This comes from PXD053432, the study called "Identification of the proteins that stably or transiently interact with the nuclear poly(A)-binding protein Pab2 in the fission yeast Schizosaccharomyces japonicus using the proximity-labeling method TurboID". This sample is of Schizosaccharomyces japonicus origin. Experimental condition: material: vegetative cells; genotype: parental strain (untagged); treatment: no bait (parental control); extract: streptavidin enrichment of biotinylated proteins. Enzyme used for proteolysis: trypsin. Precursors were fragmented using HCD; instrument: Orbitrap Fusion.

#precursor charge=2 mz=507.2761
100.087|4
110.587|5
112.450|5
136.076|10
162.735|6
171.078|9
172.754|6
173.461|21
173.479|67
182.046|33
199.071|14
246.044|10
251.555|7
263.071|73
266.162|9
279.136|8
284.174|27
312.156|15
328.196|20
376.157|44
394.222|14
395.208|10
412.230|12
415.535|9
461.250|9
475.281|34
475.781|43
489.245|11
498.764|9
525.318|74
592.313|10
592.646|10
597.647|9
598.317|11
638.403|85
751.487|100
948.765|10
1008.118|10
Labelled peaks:
284.174: y2 +HK
412.230: y3 +Q
525.318: y4 +L
638.403: y5 +I
751.487: y6 +L
263.071: b2 +DM(+15.99)
376.157: b3 +L
489.245: b4 +I
266.162: y2-H2O
394.222: y3-H2O
395.208: y3-NH3
312.156: b3-CH4SO
475.281: p-CH4SO 2+
498.764: p-NH3 2+
Potential peptides:
  DM(+15.99)LILQHK | 99%
Modifications: oxidation on M2
Molecular formula: C44H76N12O13S
Calculated monoisotopic mass: 1012.5376 Da
Precursor error: +0.1 ppm
Intensity explained: 60%
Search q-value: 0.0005
From protein: Saccharopine dehydrogenase [NADP(+), L-glutamate-forming] (lys9, B6JXD3)
Position in protein: 358-365
Order not fixed by the main ion series: D1-M2, H7-K8